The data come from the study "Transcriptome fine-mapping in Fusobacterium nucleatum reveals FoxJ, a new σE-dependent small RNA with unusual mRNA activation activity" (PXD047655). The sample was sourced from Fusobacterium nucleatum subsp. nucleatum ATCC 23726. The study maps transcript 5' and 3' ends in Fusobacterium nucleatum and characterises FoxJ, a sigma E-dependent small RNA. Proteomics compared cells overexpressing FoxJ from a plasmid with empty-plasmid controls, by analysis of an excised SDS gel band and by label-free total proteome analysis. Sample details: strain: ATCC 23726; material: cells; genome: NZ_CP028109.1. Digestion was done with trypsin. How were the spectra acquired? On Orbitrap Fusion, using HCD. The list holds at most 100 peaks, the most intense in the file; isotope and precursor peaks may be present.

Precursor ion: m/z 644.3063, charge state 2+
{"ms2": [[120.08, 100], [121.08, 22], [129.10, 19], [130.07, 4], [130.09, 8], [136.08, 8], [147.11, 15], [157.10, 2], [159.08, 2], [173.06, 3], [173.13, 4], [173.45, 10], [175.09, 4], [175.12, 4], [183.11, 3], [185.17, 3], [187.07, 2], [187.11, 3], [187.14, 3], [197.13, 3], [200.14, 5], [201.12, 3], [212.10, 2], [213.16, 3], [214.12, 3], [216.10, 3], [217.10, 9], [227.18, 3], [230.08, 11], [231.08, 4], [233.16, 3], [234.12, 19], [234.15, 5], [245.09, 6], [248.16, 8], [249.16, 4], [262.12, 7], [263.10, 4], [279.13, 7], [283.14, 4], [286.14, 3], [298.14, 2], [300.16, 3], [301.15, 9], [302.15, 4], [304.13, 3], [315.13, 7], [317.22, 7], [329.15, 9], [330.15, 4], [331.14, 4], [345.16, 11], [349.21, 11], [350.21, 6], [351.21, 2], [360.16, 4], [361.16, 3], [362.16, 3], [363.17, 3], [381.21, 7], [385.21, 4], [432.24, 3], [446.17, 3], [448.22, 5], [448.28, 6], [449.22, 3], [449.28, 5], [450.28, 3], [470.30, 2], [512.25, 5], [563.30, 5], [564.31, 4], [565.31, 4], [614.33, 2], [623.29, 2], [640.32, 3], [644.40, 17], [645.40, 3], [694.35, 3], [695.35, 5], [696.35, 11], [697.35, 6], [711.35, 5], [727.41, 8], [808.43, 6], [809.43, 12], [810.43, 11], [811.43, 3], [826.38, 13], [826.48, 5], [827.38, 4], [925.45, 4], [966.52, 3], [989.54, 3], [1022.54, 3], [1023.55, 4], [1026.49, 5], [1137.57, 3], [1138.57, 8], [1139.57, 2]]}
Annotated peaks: 147.11 -> y(1), 234.15 -> y(2), 381.21 -> y(3), 512.25 -> y(4), 640.32 -> y(5), 711.35 -> y(6), 826.38 -> y(7), 925.45 -> y(8), 1026.49 -> y(9), 262.12 -> b(2), 363.17 -> b(3), 129.10 -> y(1)-18, 130.09 -> y(1)-17, 623.29 -> y(5)-17, 245.09 -> b(2)-17, 345.16 -> b(3)-18, 234.12 -> a(2), 286.14 -> int(VDA), 315.13 -> int(DAQ), 331.14 -> int(AQM), 446.17 -> int(DAQM), 120.08 -> imm(F), 121.08 -> imm(F) M+1, 827.38 -> y(7) M+1
Peptide call: NFTVDAQMFSK (very high)
Calculated mass: 1286.5965 Da
Precursor neutral mass: 1286.598 Da
Residues whose order the peaks leave open: N1-F2